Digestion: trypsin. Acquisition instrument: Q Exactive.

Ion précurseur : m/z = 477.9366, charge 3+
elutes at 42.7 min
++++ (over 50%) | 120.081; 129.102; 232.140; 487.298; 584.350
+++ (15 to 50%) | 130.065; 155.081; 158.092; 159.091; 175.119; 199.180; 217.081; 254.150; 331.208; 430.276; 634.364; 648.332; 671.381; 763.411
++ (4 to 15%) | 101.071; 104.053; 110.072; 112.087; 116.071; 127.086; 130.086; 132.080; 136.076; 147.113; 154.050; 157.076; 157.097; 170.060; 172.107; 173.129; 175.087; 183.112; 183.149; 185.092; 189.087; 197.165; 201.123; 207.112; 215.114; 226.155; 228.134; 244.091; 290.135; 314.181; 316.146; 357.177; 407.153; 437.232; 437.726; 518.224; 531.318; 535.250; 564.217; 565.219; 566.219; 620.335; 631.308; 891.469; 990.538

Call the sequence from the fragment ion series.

The precursor ion at m/z 477.9366 carries charge 3+, so its neutral mass is 1430.788 Da.

y ladder, read from the C-terminal end, beginning with water plus a proton (19.018):
y1 175.119: +156.101 = R
y2 232.140: +57.021 = G
y3 331.208: +99.068 = V
y4 430.276: +99.068 = V
y5 487.298: +57.022 = G
y6 584.350: +97.052 = P
y7 671.381: +87.031 = S
Gap from the last y ion to MH+: 760.41 = an unassigned stretch

b series read N-terminus first; origin at a proton (1.007):
b? 535.250: +534.243 = an unassigned stretch
b? 648.332: +113.082 = L/I

Given the precursor mass, the b ion at 648.332 and the y ion at 671.381 break bonds that are 113.09 apart: L/I

From these steps alone: <gap 534.243>LLSPGVVGR. L = Leu or Ile.

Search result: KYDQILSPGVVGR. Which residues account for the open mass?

Gap 534.243 -> KYDQ (534.244)
Calculated mass 1430.788 Da; observed 1430.788 Da.

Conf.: 99%
Ion assignments: 175.12 -> y1 +R | 232.14 -> y2 +G | 331.21 -> y3 +V | 430.28 -> y4 +V | 487.30 -> y5 +G | 584.35 -> y6 +P | 671.38 -> y7 +S | 535.25 -> b4 | 648.33 -> b5 +I | 158.09 -> y1-NH3 | 215.11 -> y2-NH3 | 314.18 -> y3-NH3 | 518.22 -> b4-NH3 | 631.31 -> b5-NH3 | 620.34 -> b12-H2O^2 | 127.09 -> internal PG-CO | 129.10 -> internal GV-CO | 155.08 -> internal PG | 157.10 -> internal GV | 173.13 -> internal LS-CO | 183.11 -> internal LS-H2O | 185.09 -> internal SP | 201.12 -> internal LS | 244.09 -> internal DQ | 254.15 -> internal PGV | 357.18 -> internal DQI | 407.15 -> internal YDQ | 101.07 -> imm. Q | 112.09 -> imm. R-NH3 | 136.08 -> imm. Y